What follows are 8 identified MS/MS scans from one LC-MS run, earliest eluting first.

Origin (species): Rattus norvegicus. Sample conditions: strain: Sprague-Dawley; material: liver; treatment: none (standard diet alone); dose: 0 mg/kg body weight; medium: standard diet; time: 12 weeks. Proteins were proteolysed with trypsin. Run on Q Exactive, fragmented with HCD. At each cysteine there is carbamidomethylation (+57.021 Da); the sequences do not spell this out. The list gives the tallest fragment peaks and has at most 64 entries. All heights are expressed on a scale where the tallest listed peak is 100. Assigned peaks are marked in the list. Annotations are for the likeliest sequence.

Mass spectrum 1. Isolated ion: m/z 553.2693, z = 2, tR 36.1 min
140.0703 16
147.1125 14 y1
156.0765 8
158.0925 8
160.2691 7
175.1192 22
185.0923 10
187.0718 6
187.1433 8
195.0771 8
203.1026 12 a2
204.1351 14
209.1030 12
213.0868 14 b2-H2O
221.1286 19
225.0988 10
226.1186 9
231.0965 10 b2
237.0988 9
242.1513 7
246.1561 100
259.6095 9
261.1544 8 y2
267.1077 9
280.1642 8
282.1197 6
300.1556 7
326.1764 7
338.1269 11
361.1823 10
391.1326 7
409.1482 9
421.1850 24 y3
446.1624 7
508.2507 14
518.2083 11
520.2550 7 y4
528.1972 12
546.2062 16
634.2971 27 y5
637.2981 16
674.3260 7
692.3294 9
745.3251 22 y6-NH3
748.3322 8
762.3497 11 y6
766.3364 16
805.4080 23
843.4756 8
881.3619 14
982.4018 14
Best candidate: ETLQNVCNK (secure)
Chemical formula: C44H76N14O17S | Mass error: +0.6 ppm | Share of listed intensity explained: 22% | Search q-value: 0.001

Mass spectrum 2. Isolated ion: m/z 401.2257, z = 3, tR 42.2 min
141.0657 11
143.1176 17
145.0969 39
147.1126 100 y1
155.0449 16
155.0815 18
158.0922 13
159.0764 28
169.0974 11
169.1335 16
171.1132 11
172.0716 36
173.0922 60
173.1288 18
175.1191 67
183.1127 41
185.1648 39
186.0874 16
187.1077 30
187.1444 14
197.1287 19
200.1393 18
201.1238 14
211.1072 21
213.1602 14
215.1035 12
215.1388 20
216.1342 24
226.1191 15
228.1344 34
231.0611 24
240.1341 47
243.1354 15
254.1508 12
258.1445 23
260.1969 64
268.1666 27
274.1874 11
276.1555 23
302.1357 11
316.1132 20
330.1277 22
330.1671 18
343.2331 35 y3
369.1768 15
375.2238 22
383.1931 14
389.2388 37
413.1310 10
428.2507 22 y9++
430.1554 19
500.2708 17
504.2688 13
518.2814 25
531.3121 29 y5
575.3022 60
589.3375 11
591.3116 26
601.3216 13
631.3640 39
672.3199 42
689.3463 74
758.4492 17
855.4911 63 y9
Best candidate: MSKPGAVSTPVK (probable)
Chemical formula: C52H92N14O16S | Mass error: +1.4 ppm | Share of listed intensity explained: 15% | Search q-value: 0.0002 | Source protein: Tight junction protein ZO-1 (Tjp1, A0A0G2K2P5) | Position in protein: 346-357
Looks chimeric with: LNAEDIK/2 at m/z 401.72, with b2 228.1344, y2 260.1969, y3 375.2238, y4 504.2688, y5 575.3022, y6 689.3463

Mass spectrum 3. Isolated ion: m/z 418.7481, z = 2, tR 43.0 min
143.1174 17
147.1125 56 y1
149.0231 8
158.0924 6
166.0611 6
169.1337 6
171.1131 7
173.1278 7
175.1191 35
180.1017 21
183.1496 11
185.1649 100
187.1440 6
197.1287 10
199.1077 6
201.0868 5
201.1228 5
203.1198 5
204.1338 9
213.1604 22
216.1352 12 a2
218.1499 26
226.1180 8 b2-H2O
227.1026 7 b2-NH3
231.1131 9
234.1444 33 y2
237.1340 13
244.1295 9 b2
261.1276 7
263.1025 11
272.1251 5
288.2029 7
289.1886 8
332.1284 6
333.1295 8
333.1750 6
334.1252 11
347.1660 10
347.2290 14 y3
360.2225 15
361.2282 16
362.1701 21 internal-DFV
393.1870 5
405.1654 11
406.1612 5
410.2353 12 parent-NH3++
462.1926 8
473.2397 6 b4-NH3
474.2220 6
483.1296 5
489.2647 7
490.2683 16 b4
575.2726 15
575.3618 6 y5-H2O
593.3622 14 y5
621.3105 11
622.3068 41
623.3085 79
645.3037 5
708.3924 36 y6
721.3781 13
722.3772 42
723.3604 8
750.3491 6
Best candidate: KDFVLSK (probable)
Chemical formula: C39H65N9O11 | Mass error: +1.5 ppm | Share of listed intensity explained: 26% | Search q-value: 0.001 | Source protein: E3 ubiquitin-protein ligase RNF114 (Rnf114, Q6J2U6) | Position in protein: 97-103

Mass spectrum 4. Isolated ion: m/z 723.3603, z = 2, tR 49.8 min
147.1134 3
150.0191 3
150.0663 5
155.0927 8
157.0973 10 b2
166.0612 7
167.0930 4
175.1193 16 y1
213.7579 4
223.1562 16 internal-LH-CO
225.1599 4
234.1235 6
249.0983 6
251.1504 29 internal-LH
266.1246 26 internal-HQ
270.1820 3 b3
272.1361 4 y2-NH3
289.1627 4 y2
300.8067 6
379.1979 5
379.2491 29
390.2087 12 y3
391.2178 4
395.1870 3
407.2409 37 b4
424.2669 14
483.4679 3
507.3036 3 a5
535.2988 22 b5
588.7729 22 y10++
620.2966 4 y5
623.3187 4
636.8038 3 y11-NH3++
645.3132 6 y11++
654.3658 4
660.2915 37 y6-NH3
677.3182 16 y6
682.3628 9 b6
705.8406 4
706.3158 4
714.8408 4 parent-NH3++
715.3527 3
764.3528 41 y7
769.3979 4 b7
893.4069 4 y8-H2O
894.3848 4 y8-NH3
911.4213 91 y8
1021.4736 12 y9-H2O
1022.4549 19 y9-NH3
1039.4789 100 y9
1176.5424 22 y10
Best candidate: GVLHQFSGTETNR (secure)
Chemical formula: C61H96N20O21 | Mass error: +0.1 ppm | Share of listed intensity explained: 81% | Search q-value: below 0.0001 | Source protein: Adenylate kinase 4, mitochondrial (Ak4, Q9WUS0) | Position in protein: 189-201

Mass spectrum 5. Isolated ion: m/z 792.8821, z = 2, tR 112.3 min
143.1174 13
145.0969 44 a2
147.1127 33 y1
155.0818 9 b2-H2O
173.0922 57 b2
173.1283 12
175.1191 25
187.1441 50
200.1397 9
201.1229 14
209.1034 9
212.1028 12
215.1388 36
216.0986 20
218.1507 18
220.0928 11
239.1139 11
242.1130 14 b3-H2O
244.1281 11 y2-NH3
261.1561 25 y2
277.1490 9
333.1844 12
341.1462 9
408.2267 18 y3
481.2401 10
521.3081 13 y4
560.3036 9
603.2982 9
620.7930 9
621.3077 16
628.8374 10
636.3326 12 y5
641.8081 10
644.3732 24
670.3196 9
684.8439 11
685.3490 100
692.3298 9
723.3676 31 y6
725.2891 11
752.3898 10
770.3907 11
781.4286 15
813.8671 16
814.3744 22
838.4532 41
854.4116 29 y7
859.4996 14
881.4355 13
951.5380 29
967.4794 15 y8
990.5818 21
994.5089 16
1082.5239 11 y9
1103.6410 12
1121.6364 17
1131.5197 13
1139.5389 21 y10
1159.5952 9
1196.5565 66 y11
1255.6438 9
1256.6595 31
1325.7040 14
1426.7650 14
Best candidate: ATSQGGDLMSDLFNK at M+1 (probable)
Chemical formula: C66H106N18O25S | Share of listed intensity explained: 33%

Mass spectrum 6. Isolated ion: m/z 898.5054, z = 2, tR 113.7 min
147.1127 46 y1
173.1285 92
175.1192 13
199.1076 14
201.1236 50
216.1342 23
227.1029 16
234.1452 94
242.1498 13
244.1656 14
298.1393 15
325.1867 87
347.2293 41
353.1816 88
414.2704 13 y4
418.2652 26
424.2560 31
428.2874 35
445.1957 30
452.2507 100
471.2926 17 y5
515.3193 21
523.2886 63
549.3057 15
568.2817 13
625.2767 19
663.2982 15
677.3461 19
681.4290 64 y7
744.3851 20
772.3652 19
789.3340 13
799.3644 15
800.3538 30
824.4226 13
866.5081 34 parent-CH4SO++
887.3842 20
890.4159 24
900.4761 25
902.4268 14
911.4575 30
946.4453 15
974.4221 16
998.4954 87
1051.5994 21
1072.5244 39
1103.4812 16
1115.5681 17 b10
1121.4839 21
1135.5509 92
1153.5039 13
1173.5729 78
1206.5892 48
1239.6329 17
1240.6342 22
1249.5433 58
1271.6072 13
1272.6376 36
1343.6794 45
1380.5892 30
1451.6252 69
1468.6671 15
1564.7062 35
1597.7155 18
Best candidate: KM[+15.9949]GLVDQLVDPLGPGIK (probable)
Chemical formula: C80H138N20O24S | Mass error: +2.7 ppm | Share of listed intensity explained: 9% | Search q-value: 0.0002 | Source protein: Trifunctional enzyme subunit alpha, mitochondrial (Hadha, Q64428) | Position in protein: 214-230
Looks chimeric with: SIEDFAHSSFQMALSK/2 at m/z 899.43, with b2 201.1236, y2 234.1452, y3 347.2293, y4 418.2652, b4 445.1957, y5 549.3057, b6 663.2982, b7 800.3538, b8 887.3842, b9 974.4221, y9 998.4954, b10 1121.4839, y10 1135.5509, y11 1206.5892, b11 1249.5433, b12 1380.5892, b13 1451.6252, b14 1564.7062

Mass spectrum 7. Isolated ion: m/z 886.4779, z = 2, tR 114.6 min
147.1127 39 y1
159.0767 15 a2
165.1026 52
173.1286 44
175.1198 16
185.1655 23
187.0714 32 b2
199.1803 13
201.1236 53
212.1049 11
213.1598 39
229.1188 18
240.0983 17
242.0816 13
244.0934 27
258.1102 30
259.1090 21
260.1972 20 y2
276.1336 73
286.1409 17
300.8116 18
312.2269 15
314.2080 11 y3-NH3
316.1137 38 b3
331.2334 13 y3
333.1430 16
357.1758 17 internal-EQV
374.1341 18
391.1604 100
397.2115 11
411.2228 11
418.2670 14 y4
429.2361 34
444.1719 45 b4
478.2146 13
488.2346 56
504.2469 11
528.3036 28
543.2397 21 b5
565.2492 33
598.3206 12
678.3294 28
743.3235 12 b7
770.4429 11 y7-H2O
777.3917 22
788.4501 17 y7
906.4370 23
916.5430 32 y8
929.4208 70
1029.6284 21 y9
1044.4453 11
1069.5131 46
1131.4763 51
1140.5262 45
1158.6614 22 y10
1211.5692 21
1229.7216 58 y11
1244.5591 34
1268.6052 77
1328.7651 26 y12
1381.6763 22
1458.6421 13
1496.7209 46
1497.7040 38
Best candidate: DAEQVAELKQELSALK (secure)
Chemical formula: C76H130N20O28 | Mass error: +2.8 ppm | Share of listed intensity explained: 25% | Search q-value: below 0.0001 | Source protein: General vesicular transport factor p115 (Uso1, P41542) | Position in protein: 783-798
Looks chimeric with: FQDLGAAYEVLSDSEK/2 at m/z 886.42, with b2 276.1336, b3 391.1604, y4 478.2146, b4 504.2469, y5 565.2492, y6 678.3294, y8 906.4370, y11 1211.5692, y12 1268.6052, y13 1381.6763

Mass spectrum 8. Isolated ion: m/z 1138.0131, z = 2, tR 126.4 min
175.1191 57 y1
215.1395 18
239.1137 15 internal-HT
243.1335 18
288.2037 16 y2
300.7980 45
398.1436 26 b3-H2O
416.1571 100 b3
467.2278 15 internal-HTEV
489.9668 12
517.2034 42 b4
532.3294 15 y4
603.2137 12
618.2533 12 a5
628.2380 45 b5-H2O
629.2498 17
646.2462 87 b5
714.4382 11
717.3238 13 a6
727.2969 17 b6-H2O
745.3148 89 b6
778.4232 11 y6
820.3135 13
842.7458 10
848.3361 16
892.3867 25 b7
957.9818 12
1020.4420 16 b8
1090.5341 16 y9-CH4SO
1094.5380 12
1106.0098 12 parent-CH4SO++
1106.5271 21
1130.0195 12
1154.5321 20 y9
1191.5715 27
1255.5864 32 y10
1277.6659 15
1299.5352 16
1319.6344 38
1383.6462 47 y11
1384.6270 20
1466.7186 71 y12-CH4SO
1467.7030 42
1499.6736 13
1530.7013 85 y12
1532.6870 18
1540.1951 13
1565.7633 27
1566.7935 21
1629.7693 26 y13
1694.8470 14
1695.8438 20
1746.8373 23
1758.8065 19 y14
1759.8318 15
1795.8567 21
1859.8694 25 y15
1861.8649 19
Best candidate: DYHTEVFQTCSEVM[+15.9949]MLIR (probable); or DYHTEVFQTCSEVMM[+15.9949]LIR (outside chance)
The fragments leave the site open.
Chemical formula: C97H151N25O32S3 | Mass error: -0.1 ppm | Share of listed intensity explained: 62% | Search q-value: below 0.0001 | Source protein: Enoyl-CoA hydratase domain-containing protein 3, mitochondrial (Echdc3, Q3MIE0) | Position in protein: 119-136